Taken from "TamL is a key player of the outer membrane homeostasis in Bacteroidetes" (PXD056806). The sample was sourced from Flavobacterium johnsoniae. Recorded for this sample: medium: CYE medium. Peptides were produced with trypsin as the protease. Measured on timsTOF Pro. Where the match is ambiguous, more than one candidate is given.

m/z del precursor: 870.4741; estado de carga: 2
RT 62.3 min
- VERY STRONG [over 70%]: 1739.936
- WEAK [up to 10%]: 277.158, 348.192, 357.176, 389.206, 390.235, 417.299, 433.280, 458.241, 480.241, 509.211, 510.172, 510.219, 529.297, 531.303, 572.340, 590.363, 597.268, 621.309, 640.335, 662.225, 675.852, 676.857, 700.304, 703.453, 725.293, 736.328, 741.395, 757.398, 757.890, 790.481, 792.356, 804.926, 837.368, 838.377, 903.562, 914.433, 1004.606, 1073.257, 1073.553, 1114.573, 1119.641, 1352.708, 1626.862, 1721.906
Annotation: 348.192 internal LYA; 390.235 b3; 572.340 y5-H2O; 590.363 y5; 621.309 b5; 640.335 y11++; 675.852 y12++; 703.453 y6; 736.328 b6; 757.398 y13++; 790.481 y7; 804.926 y14-H2O++; 837.368 b7; 903.562 y8; 1004.606 y9; 1119.641 y10; 1626.862 y14; 1739.936 parent
Best candidate: ILYAC[Carbamidomethyl]DTLSLSSIKR
How sure: 99%
Chemical formula: C76H130N20O24S | Calculated monoisotopic mass: 1738.9288 Da | Precursor error: +2.8 ppm | Intensity explained: 78% | Source protein: Nucleotide-binding universal stress protein, UspA family (SAMN05444388_104354, A0A1M5MY90) | Species: Flavobacterium johnsoniae